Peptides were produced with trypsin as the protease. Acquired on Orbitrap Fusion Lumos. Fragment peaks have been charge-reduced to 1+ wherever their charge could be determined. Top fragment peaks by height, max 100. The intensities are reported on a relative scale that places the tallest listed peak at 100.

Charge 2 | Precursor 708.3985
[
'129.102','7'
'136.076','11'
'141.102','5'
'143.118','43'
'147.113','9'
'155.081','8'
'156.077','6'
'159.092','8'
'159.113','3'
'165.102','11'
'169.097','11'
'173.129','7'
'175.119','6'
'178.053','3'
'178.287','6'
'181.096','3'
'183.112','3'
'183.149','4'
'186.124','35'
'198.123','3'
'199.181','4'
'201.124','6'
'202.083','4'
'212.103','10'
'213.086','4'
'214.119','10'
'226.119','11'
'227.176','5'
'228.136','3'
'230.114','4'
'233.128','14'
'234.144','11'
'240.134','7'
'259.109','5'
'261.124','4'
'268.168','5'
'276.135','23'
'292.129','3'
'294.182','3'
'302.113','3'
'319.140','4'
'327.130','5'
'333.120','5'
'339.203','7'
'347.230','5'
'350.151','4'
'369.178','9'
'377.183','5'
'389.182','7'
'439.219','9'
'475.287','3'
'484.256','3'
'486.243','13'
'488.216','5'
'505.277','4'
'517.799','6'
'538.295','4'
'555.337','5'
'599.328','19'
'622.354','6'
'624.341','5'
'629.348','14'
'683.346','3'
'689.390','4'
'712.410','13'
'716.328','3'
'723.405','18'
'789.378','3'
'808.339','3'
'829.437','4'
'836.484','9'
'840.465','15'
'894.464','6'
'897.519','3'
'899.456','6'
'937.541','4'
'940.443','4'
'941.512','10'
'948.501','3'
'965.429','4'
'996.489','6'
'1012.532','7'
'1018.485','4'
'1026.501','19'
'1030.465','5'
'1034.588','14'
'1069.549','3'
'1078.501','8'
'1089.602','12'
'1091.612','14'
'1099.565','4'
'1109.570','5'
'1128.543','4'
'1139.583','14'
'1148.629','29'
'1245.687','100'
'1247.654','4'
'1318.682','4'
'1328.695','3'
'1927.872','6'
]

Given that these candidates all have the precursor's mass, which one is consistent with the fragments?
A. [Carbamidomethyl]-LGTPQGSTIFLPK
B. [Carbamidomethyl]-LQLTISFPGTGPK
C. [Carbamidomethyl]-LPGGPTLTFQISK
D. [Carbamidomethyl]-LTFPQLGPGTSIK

Best fit: C
Matched ions (b and y): 3 for A, 2 for B, 15 for C and 4 for D.

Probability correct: 0.90
Assigned peaks: {"y12": 1245.69, "a1": 143.12, "y11": 1148.63, "y6": 723.41, "y9": 1034.59, "y10": 1091.61, "y2": 234.14, "b9": 941.51, "int(PGG)": 212.10, "y1": 147.11, "y7": 836.48, "y1-H2O": 129.10, "y5": 622.35, "y9²⁺": 517.80, "b2": 268.17, "y3": 347.23, "int(TFQ)": 377.18, "y8": 937.54, "y4": 475.29}